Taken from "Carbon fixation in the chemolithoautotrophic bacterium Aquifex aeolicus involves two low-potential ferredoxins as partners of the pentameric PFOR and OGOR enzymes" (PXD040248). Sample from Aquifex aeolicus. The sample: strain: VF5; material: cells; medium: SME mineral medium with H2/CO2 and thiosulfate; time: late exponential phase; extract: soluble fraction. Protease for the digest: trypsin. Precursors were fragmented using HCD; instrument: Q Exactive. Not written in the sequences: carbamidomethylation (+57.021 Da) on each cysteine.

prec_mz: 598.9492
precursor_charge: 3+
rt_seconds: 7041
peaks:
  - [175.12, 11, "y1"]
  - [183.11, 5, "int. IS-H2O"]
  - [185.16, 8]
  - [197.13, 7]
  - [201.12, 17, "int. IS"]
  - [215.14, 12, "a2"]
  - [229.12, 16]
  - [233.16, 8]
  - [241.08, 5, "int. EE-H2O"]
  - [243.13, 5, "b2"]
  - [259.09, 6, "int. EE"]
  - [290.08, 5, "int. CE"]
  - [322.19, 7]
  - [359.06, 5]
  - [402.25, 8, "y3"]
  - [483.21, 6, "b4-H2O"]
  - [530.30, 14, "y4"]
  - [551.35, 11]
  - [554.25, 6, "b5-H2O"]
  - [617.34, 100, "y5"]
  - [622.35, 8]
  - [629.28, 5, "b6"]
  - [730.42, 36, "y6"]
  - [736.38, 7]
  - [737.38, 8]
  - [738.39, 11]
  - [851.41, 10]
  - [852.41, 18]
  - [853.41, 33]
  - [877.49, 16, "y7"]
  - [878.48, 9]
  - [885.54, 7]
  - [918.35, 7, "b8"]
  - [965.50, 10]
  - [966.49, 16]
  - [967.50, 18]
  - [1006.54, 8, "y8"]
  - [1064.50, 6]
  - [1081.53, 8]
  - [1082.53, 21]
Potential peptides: {"ELEEAGCEFISQNIR": 0.99}
Formula: C75H119N21O28S
Share of listed intensity explained: 52%
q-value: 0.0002
Source protein: Sulfur oxidation protein SoxB (soxB, O67671)
Protein positions: 192-206
Neutral mass: 1793.826 Da